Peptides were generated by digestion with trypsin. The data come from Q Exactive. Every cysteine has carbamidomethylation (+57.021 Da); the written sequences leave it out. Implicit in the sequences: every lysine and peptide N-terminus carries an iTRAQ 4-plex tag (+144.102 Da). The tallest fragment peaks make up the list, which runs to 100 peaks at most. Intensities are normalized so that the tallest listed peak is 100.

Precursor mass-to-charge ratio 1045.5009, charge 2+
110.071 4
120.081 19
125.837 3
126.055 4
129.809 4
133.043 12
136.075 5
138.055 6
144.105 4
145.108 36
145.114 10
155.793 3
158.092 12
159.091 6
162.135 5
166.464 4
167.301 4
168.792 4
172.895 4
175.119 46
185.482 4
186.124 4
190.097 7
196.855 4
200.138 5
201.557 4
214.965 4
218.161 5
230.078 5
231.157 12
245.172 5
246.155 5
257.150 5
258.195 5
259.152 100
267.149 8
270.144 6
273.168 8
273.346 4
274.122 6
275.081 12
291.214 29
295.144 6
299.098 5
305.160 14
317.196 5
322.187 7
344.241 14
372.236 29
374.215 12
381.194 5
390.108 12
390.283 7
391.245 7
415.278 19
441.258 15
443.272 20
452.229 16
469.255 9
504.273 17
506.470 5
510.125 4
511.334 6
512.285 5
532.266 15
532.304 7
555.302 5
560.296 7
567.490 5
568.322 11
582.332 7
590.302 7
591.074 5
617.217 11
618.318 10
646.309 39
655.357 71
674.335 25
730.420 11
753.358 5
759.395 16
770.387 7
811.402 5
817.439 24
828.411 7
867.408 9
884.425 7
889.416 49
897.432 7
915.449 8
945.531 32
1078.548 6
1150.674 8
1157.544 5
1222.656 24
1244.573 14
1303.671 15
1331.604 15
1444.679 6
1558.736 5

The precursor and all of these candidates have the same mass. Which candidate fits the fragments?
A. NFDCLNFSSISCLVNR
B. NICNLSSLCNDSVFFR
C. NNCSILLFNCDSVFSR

Answer: B
Compare the matched b and y ions: 2 for A, 17 for B and 3 for C.

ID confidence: firm
Identified fragments: 259.152 (b1); 655.357 (y5); 175.119 (y1); 646.309 (b4); 145.108 (whole tag); 372.236 (b2); 120.081 (imm. F); 504.273 (a3); 759.395 (b5); 452.229 (y3-NH3); 1331.604 (y11); 532.266 (b3); 1244.573 (y10); 344.241 (a2); 305.160 (y2-NH3); 133.043 (imm. C(cam)); 231.157 (a1); 158.092 (y1-NH3); 390.108 (internal CND); 275.081 (internal CN); 568.322 (y4); 618.318 (a4); 469.255 (y3); 267.149 (internal FF-CO); 915.449 (b7-H2O); 322.187 (y2); 884.425 (y7); 828.411 (b6-H2O); 770.387 (y6); 295.144 (internal FF); 274.122 (internal IC); 1444.679 (y12); 1157.544 (y9); 753.358 (y6-NH3); 1558.736 (y13); 230.078 (internal ND)